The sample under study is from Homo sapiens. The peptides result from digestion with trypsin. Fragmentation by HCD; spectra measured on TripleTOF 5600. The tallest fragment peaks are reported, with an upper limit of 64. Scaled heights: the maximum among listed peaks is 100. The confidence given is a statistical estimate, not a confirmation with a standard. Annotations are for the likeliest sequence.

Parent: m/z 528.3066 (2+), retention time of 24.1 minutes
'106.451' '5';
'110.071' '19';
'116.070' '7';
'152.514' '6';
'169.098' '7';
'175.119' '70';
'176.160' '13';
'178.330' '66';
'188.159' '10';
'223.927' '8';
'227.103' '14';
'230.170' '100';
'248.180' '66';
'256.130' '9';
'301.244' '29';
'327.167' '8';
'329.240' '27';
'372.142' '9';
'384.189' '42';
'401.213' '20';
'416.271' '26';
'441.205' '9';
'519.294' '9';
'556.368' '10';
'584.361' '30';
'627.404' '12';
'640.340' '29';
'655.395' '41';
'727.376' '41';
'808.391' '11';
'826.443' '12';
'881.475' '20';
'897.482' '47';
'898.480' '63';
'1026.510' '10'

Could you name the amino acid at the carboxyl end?
Arginine, R.

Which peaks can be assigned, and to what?
230.170  tag ion
175.119  y(1)
384.189  y(3)-NH3
655.395  b(5)
727.376  y(7)
584.361  b(4)
301.244  a(1)
640.340  y(6)
329.240  b(1)
416.271  b(2)
401.213  y(3)
227.103  int. PE
627.404  a(5)
556.368  a(4)
256.130  int. SPA
519.294  parent-H2O(2+)
327.167  int. SPAA
169.098  int. PA

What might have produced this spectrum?
1. [+229.1629]-VSPAAPER (prob. 99%)

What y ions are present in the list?
y1, y3, y6 and y7.

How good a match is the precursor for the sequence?
Theory gives m/z 528.3060; the error is then +1.2 ppm.